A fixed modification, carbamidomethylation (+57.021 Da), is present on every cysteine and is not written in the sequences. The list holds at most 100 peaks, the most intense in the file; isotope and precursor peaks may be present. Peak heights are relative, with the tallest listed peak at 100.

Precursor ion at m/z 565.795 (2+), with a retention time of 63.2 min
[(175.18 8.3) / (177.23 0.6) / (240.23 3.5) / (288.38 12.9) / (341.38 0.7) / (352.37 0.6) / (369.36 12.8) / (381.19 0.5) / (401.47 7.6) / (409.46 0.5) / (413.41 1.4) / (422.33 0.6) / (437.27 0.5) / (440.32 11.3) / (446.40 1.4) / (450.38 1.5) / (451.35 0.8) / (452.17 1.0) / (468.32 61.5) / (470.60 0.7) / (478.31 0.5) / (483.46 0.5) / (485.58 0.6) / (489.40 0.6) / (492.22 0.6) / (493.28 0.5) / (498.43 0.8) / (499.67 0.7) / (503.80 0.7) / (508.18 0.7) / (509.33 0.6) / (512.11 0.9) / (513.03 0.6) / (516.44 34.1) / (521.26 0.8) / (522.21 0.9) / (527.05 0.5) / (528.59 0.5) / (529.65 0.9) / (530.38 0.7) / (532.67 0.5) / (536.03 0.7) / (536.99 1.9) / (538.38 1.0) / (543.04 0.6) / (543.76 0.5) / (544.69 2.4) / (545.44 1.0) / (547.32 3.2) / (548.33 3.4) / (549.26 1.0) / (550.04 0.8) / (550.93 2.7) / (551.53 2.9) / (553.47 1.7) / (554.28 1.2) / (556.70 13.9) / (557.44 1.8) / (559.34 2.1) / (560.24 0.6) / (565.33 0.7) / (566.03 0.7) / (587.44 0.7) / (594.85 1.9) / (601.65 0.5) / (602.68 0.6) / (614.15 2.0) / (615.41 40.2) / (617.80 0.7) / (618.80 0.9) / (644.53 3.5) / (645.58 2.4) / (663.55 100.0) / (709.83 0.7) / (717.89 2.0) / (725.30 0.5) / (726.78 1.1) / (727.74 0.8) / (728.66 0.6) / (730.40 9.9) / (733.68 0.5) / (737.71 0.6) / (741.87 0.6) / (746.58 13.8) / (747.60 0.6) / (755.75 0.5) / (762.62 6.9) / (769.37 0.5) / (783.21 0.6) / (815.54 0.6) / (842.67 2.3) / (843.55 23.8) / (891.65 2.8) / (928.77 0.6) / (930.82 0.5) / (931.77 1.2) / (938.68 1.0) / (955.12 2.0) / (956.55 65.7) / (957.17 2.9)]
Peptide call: ALWDEDLLR (fairly high)
Elemental formula: C51H79N13O16
Monoisotopic mass: 1129.5768 Da
Matched intensity: 54%
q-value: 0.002
From protein: StAR-related lipid transfer protein 8 (STARD8, Q92502)
Order not shown by the fragments: A1-E5
Assignments: y1 (175.18); y2 (288.38); y3 (401.47); y4 (516.44); b5 (615.41); b6 (730.40); b7 (843.55); b8 (956.55); b4-H2O (468.32); precursor-H2O++ (556.70)

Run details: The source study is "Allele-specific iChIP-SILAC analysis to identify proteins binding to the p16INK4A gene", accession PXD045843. Sample from Homo sapiens. Sample details: strain: HCT116; material: cells; treatment: anti-FLAG immunoprecipitation (iChIP of p16INK4A locus). Proteolysis was carried out with trypsin. Recorded with CID fragmentation (instrument: LTQ Orbitrap Velos). Fragment m/z values are accurate only to about 0.5.